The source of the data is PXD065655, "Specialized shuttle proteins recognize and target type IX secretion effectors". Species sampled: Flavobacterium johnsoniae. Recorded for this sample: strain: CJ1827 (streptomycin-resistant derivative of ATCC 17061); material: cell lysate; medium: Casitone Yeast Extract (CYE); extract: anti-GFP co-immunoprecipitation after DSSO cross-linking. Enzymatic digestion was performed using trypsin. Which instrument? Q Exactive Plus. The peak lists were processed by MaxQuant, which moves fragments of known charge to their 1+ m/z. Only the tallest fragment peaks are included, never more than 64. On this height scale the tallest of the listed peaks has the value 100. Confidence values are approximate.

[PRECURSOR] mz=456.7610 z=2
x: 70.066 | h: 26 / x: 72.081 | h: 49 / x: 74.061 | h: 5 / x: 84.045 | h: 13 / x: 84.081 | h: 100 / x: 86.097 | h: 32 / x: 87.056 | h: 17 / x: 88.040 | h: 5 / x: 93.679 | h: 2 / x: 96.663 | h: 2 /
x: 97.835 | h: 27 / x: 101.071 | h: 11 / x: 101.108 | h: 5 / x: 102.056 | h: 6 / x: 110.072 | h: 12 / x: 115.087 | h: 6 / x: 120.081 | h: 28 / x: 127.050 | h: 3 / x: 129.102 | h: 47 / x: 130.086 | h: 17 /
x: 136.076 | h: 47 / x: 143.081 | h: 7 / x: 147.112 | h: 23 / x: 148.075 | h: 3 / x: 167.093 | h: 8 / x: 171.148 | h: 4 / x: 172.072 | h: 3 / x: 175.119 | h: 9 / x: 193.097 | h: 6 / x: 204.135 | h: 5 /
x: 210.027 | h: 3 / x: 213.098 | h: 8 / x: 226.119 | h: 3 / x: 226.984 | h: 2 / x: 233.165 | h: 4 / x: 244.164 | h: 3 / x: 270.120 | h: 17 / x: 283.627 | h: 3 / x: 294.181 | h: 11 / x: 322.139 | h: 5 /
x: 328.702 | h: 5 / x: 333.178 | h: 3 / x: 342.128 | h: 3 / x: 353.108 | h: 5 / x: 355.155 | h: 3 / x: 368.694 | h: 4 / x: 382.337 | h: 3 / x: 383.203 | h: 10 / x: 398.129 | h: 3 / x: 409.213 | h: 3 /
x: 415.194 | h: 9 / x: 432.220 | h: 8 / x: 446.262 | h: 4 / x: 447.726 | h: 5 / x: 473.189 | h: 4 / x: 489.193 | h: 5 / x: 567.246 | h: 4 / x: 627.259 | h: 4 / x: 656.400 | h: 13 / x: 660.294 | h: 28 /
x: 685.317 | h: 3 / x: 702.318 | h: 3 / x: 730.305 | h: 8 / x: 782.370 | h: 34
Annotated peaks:
- 147.112: y1 +K
- 333.178: y2 +E[+57.0215]
- 446.262: y3 +L
- 656.400: y5 +PI
- 328.702: y5++
- 143.081: b2 +AA
- 129.102: y1-H2O
- 130.086: y1-NH3
- 115.087: a2
- 70.066: imm P
- 84.081: imm K-NH3
- 86.097: imm L/I
- 87.056: imm N
- 101.108: imm K
Top candidate: AANPILE[+57.0215]K
Estimated probability: 0.75
Runners-up: none of these (confidence 0.25)
Observed mass: 911.507 Da